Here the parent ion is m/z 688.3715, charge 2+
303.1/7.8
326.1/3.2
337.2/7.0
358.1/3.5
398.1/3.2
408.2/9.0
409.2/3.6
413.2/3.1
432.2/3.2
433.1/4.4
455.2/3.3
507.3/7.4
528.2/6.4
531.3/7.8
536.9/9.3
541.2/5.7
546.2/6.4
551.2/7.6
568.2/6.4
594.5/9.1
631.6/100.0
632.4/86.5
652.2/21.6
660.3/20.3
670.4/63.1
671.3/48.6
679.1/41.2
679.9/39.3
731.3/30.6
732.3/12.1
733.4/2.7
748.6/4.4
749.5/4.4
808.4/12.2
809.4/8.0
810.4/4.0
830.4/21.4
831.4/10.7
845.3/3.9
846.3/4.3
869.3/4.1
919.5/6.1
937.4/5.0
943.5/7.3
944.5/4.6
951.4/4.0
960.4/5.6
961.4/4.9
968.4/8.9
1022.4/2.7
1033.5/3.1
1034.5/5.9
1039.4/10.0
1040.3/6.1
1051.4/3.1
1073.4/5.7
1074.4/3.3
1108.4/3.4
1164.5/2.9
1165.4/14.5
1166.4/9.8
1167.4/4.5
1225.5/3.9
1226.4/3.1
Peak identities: 337.2 [y2] | 408.2 [y3] | 507.3 [y4] | 808.4 [y7] | 937.4 [y8] | 1051.4 [y9] | 1165.4 [y11] | 631.6 [y12++] | 568.2 [b6] | 869.3 [b9] | 968.4 [b10] | 1039.4 [b11] | 1225.5 [b12] | 919.5 [y8-H2O] | 1033.5 [y9-H2O] | 1034.5 [y9-NH3] | 551.2 [b6-NH3] | 951.4 [b10-NH3] | 1022.4 [b11-NH3] | 679.1 [prec-H2O++] | 809.4 [y7 iso1] | 1040.3 [b11 iso1] | 1166.4 [y11 iso1] | 1226.4 [b12 iso1]
Best match: LPGGNEIGMVAWK[Label:2H(4)]
ID confidence: almost certain
Other contenders: none
Modified residues: a SILAC label on K13 | Formula: C62H94[2H]4N16O17S | Bonds covered: 9 of 12 | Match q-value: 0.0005 | From protein: Acetyl-CoA carboxylase 1 (ACACA, Q13085) | Residues: 1651-1663 | Protein's organism: Homo sapiens | Observed mass: 1374.728 Da | Order not shown by the fragments: I7-M9

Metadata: In terms of species, the sample is from Homo sapiens. The sample: strain: 293T; material: cell lysate; extract: streptavidin affinity purification. Peptides were produced with trypsin as the protease. Tandem mass spectra were obtained on LTQ Orbitrap Velos. The fragment scans are low resolution (about ±0.5 m/z).